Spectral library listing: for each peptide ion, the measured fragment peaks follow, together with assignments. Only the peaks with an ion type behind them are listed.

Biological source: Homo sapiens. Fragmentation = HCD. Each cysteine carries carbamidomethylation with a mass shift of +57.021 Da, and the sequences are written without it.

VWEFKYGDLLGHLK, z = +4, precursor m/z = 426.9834
110.071 -- 40 <immonium H>
120.081 -- 88 <immonium F>
129.102 -- 100 <y1-H2O>
130.086 -- 12 <y1-NH3>
136.075 -- 30 <immonium Y>
147.112 -- 18 <y1>
159.091 -- 68 <immonium W>
242.184 -- 3 <y2-H2O>
258.159 -- 29 <a2>
260.196 -- 20 <y2>
284.183 -- 8 <y5++>
286.154 -- 18 <b2>
308.170 -- 39 <LGH internal>
336.117 -- 8 <YGD internal>
340.725 -- 5 <y6++>
397.255 -- 10 <y3>
421.254 -- 10 <LLGH internal>
454.275 -- 73 <y4>
464.210 -- 7 <KYGD internal>
567.359 -- 41 <y5>
645.860 -- 5 <y11++>
680.445 -- 10 <y6>
701.384 -- 5 <y12-H2O++>
701.880 -- 5 <y12-H2O++ isotope>
795.474 -- 4 <y7>
852.490 -- 16 <y8>
1015.553 -- 25 <y9>
P(correct): 99%